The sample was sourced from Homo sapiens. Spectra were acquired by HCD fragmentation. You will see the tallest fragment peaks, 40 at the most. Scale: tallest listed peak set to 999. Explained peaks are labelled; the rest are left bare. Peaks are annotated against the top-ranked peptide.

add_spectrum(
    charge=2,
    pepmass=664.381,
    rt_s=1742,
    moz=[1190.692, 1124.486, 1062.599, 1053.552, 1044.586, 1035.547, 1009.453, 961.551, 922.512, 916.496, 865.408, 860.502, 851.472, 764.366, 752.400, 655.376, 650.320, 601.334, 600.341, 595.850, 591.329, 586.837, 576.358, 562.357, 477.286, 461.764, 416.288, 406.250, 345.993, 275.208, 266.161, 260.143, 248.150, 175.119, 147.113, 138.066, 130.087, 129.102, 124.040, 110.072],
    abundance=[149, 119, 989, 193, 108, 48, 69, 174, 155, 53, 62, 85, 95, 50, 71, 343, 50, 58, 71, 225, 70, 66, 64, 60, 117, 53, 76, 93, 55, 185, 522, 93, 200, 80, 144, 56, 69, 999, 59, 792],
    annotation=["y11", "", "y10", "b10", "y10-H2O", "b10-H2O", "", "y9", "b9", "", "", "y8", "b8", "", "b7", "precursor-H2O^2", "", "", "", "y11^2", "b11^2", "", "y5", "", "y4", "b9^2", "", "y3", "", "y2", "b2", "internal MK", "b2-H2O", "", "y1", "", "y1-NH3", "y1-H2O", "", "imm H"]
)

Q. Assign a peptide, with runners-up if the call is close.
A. HKTTGQVVAMKK (confident)

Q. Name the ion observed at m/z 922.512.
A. mz=922.512; ion=b9; description=the first 9 residues (HKTTGQVVA), charge 1+

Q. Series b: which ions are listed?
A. b2, b7, b8, b9, b10 and b11.

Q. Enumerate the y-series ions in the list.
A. y1, y2, y3, y4, y5, y8, y9, y10 and y11.